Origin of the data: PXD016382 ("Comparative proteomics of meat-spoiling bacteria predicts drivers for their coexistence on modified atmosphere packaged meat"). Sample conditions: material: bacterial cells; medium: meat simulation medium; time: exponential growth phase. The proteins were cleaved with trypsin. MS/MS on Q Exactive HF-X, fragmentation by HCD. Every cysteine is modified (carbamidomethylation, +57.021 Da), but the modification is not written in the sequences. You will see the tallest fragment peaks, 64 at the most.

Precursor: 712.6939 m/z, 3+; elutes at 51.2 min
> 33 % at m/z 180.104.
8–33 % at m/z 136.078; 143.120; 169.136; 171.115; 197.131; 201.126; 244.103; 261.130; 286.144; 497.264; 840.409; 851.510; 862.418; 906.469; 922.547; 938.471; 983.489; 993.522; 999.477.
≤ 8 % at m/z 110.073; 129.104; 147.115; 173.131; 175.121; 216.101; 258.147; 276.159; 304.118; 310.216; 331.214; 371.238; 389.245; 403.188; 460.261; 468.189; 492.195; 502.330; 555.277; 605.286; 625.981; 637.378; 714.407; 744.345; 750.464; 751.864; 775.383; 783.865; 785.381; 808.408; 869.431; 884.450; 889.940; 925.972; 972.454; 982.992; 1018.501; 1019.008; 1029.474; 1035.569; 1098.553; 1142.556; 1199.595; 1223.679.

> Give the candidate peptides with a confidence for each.
LM[Oxidation]PVLGM[Oxidation]YTVHSWEEGVR
Conf.: confident
Next best: n/a

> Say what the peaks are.
175.121 [y1], 331.214 [y3], 460.261 [y4], 775.383 [y6], 862.418 [y7], 999.477 [y8], 1098.553 [y9], 1199.595 [y10], 783.865 [y13++], 840.409 [y14++], 889.940 [y15++], 938.471 [y16++], 625.981 [y16+++], 261.130 [b2], 751.864 [y13-CH4SO++], 808.408 [y14-CH4SO++], 906.469 [y16-CH4SO++], 197.131 [b2-CH4SO], 286.144 [int EGV], 310.216 [int PVL], 110.073 [immonium H], 136.078 [immonium Y]
Another precursor seems to contribute: VTSDVATLSIVYR [z=2] - 201.126 [b2], 403.188 [b4], 637.378 [y5], 750.464 [y6], 851.510 [y7], 922.547 [y8], 1223.679 [y11]